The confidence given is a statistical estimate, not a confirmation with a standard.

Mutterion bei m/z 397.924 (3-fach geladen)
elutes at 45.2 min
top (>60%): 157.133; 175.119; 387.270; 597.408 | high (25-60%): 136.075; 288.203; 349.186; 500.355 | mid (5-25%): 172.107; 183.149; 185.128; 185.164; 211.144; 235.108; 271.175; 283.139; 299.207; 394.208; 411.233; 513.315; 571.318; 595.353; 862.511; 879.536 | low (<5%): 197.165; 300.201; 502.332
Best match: ALKPGQPLVIR (99%)
Monoisotopic mass: 1190.7499 Da
Intensity explained: 81%
Precursor neutral mass: 1190.750 Da
Ions assigned:
ion	m/z
y5	597.41
y3	387.27
a2	157.13
y1	175.12
y4	500.36
y2	288.20
int. PGQ	283.14
int. PL-CO	183.15
b6	595.35
b2	185.13
y8	879.54
y5²⁺	299.21
int. PL	211.14
int. KPGQ	411.23
y2-NH3	271.18
y8-NH3	862.51

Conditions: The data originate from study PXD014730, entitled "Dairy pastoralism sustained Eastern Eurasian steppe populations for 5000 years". Experimental condition: organism: Homo sapiens (ancient); material: dental calculus; extract: demineralized, SP3 protein extraction. Proteolysis was carried out with trypsin. MS/MS acquired on Q Exactive.